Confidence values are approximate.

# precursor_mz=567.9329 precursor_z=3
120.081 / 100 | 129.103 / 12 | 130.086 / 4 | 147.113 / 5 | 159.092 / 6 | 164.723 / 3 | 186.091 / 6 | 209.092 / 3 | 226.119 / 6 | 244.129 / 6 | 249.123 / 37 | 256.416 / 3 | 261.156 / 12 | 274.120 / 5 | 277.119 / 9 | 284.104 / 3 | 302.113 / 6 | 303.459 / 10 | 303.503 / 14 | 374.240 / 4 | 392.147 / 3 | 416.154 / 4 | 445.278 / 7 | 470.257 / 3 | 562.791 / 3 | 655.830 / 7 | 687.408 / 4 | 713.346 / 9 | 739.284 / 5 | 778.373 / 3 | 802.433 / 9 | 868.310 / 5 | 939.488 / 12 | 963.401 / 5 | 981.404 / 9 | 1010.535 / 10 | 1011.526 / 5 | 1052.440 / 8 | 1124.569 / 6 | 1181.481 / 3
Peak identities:
147.113	y1 +K
261.156	y2 +N
374.240	y3 +L
445.278	y4 +A
687.408	y6 +IE
802.433	y7 +D
939.488	y8 +H
470.257	y8++
1010.535	y9 +A
1124.569	y10 +N
562.791	y10++
655.830	y11++ +W
713.346	y12++ +D
277.119	b2 +FE
392.147	b3 +D
129.103	y1-H2O
130.086	y1-NH3
244.129	y2-NH3
249.123	a2
274.120	internal-DW-CO
302.113	internal-DW
120.081	imm(F)
159.092	imm(W)
Peptide matches:
1) FEDWNAHDIEALNK - 99%
Mass error: -1.5 ppm
Bonds covered: 11 of 13
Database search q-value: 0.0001
Residues whose order the peaks leave open: F1-E2, I9-E10

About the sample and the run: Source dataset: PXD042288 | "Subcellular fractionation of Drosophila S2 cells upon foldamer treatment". This sample is of Drosophila melanogaster origin. Sample conditions: material: cultured cells; medium: Schneider's Drosophila medium; time: 48 h. The digestion used trypsin. Which instrument and fragmentation? Q Exactive HF and HCD.